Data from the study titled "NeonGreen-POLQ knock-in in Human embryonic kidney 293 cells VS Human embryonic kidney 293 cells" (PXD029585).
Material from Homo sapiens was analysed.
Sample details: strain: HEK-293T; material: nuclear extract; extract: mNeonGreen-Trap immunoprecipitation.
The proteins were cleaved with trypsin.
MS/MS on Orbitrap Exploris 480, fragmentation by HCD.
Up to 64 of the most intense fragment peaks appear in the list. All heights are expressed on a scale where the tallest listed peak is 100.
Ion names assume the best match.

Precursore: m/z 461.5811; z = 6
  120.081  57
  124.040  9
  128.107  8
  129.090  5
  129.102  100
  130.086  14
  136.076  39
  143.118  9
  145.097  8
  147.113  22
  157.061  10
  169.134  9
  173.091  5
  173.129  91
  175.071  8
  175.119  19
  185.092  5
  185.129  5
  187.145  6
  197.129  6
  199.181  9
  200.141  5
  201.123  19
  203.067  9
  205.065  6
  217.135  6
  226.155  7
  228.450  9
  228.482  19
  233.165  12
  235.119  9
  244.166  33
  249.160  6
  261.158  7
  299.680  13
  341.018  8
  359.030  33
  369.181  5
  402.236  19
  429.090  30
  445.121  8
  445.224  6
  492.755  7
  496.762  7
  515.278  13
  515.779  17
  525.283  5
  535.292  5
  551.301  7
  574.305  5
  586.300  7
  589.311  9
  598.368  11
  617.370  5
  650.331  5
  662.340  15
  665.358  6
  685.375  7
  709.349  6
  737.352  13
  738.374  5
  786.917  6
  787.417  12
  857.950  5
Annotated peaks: 147.113 [y1] | 244.166 [y2] | 402.236 [y4] | 299.680 [y6++] | 786.917 [y14++] | 857.950 [y16++] | 201.123 [b2] | 129.102 [y1-H2O] | 130.086 [y1-NH3] | 226.155 [y2-H2O] | 173.129 [a2] | 120.081 [immonium F]
Sequences that fit:
- SLSDTAKPHIAAPFKEEEKSPVSAPK 90%
Modified residues: none
Calculated monoisotopic mass: 2763.4443 Da
Explained intensity: 43%
Bonds covered: 7 of 25
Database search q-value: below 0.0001
Species: Homo sapiens
Observed mass: 2763.443 Da
Order not fixed by the main ion series: S1-L2, S3-I10, P13-S20, P21-V22, S23-A24